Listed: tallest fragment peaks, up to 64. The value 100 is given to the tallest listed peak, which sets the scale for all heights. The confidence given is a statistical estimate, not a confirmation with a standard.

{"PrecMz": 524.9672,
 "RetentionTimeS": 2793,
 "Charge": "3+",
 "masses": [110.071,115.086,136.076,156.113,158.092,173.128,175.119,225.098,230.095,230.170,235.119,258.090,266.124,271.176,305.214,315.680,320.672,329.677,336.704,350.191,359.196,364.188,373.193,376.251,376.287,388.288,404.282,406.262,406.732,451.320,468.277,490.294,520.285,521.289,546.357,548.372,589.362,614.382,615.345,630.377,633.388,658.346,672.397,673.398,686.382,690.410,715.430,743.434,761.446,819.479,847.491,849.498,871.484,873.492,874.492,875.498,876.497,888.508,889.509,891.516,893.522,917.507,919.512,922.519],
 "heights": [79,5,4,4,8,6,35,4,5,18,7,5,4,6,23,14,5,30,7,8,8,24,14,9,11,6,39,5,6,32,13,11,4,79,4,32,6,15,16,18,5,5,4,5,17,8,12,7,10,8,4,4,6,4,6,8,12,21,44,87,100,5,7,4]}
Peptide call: [+304.2071]-TDHSITYK[+304.2071]
Conf.: 0.99
Elemental formula: C58[13C]14H115N13[15N]4O21
Calculated mass: 1571.8805 Da
Precursor mass error: -0.4 ppm
Matched intensity: 32%
Cleavages seen: 7 of 7
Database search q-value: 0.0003
Protein's organism: Mus musculus
Measured neutral mass: 1571.880 Da
Order taken from the database: none
Annotation: immonium H = 110.071, immonium Y = 136.076, tag ion = 305.214, b3-H2O^2+ = 320.672, b3^2+ = 329.677, b4-H2O^2+ = 364.188, b4^2+ = 373.193, b1 = 406.262, y1 = 451.320, b2 = 521.289, y2 = 614.382, b3 = 658.346, y3 = 715.430

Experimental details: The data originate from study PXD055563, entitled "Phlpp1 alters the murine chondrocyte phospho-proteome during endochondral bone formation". The sample material stems from Mus musculus. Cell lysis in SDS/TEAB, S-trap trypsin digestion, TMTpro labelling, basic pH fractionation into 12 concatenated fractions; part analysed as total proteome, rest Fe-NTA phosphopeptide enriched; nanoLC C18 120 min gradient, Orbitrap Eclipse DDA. Sample details: material: chondrocytes; extract: total protein (unenriched); fraction: 04. The protein sample was treated with trypsin for digestion.